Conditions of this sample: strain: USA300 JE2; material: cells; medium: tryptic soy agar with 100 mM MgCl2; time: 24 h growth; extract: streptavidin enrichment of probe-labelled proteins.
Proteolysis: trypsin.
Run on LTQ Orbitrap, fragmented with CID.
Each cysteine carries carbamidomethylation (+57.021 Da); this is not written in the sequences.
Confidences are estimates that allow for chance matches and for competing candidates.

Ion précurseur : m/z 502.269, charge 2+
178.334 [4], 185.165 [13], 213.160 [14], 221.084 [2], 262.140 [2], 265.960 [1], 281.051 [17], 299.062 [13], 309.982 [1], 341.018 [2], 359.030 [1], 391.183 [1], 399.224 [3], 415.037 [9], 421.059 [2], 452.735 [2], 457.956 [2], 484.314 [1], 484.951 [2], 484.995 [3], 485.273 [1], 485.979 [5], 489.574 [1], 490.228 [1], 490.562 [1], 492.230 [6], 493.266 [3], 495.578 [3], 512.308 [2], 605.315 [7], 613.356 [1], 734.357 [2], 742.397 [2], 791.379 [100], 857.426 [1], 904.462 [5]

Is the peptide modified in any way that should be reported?
No modification to report.

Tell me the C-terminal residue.
Lysine, K.

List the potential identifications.
VLGEITEDK (99%)

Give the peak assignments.
791.38,y7
213.16,b2
185.17,a2
605.32,y5
492.23,y4
904.46,y8
493.27,prec-H2O²⁺
399.22,b4
452.74,y8²⁺
734.36,y6
742.40,b7
262.14,y2
512.31,b5
613.36,b6
857.43,b8
391.18,y3
484.31,a5

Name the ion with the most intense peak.
At m/z 791.379: y7, corresponding to the last 7 residues (GEITEDK), charge 1+.